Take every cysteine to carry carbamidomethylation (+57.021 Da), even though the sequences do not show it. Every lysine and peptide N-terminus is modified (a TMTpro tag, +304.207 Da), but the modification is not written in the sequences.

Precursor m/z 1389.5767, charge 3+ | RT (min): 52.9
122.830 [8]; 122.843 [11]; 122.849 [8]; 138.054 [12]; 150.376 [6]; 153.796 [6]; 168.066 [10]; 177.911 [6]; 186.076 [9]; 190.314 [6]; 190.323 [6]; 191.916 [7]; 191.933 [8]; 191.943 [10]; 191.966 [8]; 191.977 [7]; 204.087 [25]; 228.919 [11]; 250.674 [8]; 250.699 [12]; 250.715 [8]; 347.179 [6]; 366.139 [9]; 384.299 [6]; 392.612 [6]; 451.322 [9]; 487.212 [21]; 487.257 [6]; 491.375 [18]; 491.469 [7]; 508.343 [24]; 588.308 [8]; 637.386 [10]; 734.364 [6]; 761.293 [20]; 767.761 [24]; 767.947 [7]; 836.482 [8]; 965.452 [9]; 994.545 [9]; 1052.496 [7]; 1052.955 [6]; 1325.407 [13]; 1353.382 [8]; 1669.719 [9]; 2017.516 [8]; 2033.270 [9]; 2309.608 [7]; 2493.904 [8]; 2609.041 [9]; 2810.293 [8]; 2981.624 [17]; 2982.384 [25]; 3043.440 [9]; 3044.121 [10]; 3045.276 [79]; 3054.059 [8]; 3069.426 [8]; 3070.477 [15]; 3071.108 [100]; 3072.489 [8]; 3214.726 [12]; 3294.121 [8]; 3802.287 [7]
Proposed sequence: EGGGDSSASS[+79.9663]PTEEEQEQGEM[+15.9949]SACSDEGTAQEGK at M+1 - 0.45
Peaks accounted for: [(451.322, "y1"), (508.343, "y2"), (637.386, "y3"), (836.482, "y5"), (994.545, "y7"), (1052.955, "y17++"), (965.452, "b8")]

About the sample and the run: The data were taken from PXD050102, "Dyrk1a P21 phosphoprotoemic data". The sample was obtained from Mus musculus. Digestion of the proteins employed trypsin. Spectra were acquired by HCD fragmentation; the instrument was Orbitrap Fusion.